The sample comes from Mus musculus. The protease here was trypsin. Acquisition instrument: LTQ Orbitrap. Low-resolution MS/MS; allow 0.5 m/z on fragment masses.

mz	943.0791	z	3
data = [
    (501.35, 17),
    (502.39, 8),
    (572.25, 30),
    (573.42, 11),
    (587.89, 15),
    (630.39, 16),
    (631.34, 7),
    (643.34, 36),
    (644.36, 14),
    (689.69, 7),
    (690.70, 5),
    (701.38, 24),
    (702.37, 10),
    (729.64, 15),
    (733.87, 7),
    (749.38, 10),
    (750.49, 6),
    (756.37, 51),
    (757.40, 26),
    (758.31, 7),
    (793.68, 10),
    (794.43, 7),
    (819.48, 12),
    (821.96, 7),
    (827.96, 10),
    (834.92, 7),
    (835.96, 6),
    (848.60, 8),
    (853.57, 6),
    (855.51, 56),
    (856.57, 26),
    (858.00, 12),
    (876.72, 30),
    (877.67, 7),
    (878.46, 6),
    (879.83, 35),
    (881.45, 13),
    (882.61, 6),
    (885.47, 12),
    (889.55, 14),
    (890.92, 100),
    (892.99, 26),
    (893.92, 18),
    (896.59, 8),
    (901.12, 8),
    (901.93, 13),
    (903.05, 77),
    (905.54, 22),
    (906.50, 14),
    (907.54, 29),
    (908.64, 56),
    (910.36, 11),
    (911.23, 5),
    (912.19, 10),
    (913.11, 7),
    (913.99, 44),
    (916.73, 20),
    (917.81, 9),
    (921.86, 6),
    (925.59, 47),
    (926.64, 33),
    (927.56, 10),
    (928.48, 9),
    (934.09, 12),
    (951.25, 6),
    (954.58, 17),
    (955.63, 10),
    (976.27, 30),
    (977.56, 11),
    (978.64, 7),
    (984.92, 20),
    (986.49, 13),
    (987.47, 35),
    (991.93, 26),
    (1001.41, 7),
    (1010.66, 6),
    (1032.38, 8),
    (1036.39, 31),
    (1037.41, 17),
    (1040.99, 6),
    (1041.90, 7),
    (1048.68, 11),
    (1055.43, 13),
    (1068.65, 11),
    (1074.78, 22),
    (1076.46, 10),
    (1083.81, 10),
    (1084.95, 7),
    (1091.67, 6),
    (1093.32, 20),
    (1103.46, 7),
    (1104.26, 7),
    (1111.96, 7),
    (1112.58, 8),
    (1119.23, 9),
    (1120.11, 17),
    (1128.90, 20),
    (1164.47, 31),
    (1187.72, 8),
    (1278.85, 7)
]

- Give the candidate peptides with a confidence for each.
  MDDDIAALVVDNGSGM(+15.99)CKAGFAGDDAPR, confident

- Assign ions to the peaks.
  y6	630.39
y7	701.38
y8	848.60
y9	905.54
y18²⁺	892.99
y20²⁺	991.93
y21²⁺	1048.68
b26²⁺	1278.85
b5-H2O	572.25
b6-H2O	643.34
y6 isotope	631.34
b6-H2O isotope	644.36
y7 isotope	702.37
y9 isotope	906.50

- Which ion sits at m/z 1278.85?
  The signal at m/z 1278.85 is annotated b26²⁺: the first 26 residues (MDDDIAALVVDNGSGMCKAGFAGDDA), charge 2+.